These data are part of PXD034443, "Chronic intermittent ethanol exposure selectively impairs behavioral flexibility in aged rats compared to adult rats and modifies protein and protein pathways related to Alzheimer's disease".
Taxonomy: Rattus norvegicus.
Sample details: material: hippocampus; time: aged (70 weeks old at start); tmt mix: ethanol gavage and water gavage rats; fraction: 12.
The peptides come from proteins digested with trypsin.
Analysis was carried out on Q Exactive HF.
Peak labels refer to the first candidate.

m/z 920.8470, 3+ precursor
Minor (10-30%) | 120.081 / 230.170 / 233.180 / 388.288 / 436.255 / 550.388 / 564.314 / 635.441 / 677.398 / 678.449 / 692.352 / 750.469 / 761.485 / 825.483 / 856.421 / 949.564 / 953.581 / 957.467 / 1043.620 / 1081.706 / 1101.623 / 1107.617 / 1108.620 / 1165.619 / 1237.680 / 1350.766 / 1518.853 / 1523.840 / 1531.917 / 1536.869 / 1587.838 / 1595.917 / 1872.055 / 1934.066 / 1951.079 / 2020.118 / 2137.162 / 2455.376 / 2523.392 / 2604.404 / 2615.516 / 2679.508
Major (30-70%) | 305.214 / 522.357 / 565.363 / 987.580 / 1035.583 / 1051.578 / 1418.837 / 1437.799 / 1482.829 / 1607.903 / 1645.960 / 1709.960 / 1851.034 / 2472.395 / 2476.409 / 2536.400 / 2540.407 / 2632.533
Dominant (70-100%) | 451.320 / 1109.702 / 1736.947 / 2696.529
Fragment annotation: 305.214: cleaved tag, 436.255: b1, 451.320: y1, 564.314: b2, 565.363: y2, 677.398: b3, 678.449: y3, 761.485: y4-CH4SO, 825.483: y4, 987.580: y6-CH4SO, 1051.578: y6, 1081.706: a4, 1101.623: y7-CH4SO, 1109.702: b4, 1165.619: y7, 1418.837: b7-CH4SO, 1482.829: b7, 1531.917: b8-CH4SO, 1587.838: y11-CH4SO, 1595.917: b8, 1645.960: b9-CH4SO, 1709.960: b9, 1872.055: b11-CH4SO
First choice: [TMTpro]-MQLK[TMTpro]PM[Oxidation]EINPEM[Oxidation]LNK[TMTpro] [firm, 99%]
Elemental formula: C102[13C]21H209N23[15N]6O34S3
Matched intensity: 42%
Taxon: Rattus norvegicus
Measured neutral mass: 2759.519 Da
Residues the ladder does not order: P5-E7, P10-E11